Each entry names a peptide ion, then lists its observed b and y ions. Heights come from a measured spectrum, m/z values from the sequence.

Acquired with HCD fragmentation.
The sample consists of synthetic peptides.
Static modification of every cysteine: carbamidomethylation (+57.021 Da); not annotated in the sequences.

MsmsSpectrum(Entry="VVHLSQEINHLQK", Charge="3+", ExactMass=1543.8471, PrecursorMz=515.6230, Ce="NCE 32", m_z=[147.113, 199.144, 263.161, 275.171, 320.182, 332.692, 336.203, 376.724, 388.255, 397.214, 441.246, 449.287, 505.275, 525.314, 536.319, 548.791, 579.307, 605.333, 635.849, 639.357, 664.378, 673.862, 699.878, 723.397, 752.441, 793.420, 881.484, 906.504, 1009.543, 1020.547, 1096.575, 1157.606, 1209.659], i=[291, 185, 101, 198, 84, 23, 598, 90, 231, 79, 22, 181, 62, 256, 88, 369, 158, 475, 81, 609, 124, 999, 59, 84, 230, 397, 194, 51, 42, 96, 306, 18, 87], assignment=["y1", "b2", "y4^2+", "y2", "y5^2+", "b6^2+", "b3", "y6^2+", "y3", "b7^2+", "y7^2+", "b4", "y8^2+", "y4", "b5", "y9^2+", "b10^2+", "y10^2+", "b11^2+", "y5", "b6", "y11^2+", "b12^2+", "y12^2+", "y6", "b7", "y7", "b8", "y8", "b9", "y9", "b10", "y10"])

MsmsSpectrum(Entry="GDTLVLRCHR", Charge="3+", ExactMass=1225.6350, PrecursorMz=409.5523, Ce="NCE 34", m_z=[173.056, 175.119, 274.103, 312.178, 314.658, 371.200, 420.735, 472.209, 477.277, 527.801, 585.314], i=[111, 459, 43, 70, 45, 291, 999, 57, 589, 629, 58], assignment=["b2", "y1", "b3", "y2", "y4^2+", "y5^2+", "y6^2+", "y3", "y7^2+", "y8^2+", "y9^2+"])

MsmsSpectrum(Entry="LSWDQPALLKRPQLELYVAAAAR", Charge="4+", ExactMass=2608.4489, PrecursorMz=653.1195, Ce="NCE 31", m_z=[175.119, 201.123, 246.156, 279.672, 317.193, 388.230, 459.267, 502.230, 558.336, 660.730, 703.401, 703.416, 721.399, 729.415, 741.758, 793.462, 803.785, 832.796, 850.004, 888.494, 906.546, 942.065, 945.036, 990.591, 1026.568, 1112.134], i=[97, 447, 57, 68, 225, 371, 866, 67, 340, 361, 146, 146, 263, 116, 474, 242, 861, 999, 215, 144, 137, 143, 124, 908, 190, 180], assignment=["y1", "b2", "y2", "y6^2+", "y3", "y4", "y5", "b4", "y6", "y18^3+", "b12^2+", "y19^3+", "y7", "y13^2+", "y20^3+", "y14^2+", "y21^3+", "y22^3+", "y15^2+", "b15^2+", "y16^2+", "y17^2+", "b16^2+", "y18^2+", "b17^2+", "y20^2+"])

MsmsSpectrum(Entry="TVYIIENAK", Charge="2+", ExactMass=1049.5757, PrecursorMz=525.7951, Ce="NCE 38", m_z=[147.113, 201.123, 218.150, 287.663, 332.193, 344.205, 364.187, 461.235, 477.271, 574.320, 687.404, 833.440, 850.467, 949.535], i=[225, 982, 333, 6, 897, 5, 164, 737, 8, 999, 342, 40, 388, 6], assignment=["y1", "b2", "y2", "y5^2+", "y3", "y6^2+", "b3", "y4", "b4", "y5", "y6", "b7", "y7", "y8"])

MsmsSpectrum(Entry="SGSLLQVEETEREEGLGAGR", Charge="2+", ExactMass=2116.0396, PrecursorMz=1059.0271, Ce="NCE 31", m_z=[175.119, 232.093, 345.177, 360.199, 458.261, 473.283, 530.305, 537.270, 586.320, 587.794, 652.315, 659.347, 814.430, 886.942, 943.461, 943.473, 943.484, 944.491, 987.000, 1044.521, 1174.581, 1303.624, 1458.707, 1587.750, 1942.935], i=[906, 305, 634, 383, 333, 195, 999, 303, 185, 400, 738, 553, 262, 222, 268, 268, 268, 435, 435, 466, 282, 195, 306, 335, 253], assignment=["y1", "b3", "b4", "y4", "b5", "y5", "y6", "y10^2+", "b6", "y11^2+", "y12^2+", "y7", "b8", "y16^2+", "b18^2+", "b9", "y17^2+", "y9", "y18^2+", "b10", "y11", "y12", "b13", "b14", "b19"])

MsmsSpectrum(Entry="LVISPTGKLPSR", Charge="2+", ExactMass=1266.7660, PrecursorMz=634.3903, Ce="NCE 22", m_z=[175.119, 213.160, 326.244, 359.204, 413.276, 428.256, 471.772, 528.314, 577.848, 657.404, 758.452, 796.493, 855.505, 909.577, 942.537, 1055.621], i=[27, 343, 152, 102, 171, 235, 497, 999, 150, 29, 46, 32, 550, 85, 333, 321], assignment=["y1", "b2", "b3", "y3", "b4", "y8^2+", "y9^2+", "y10^2+", "y11^2+", "y6", "y7", "b8", "y8", "b9", "y9", "y10"])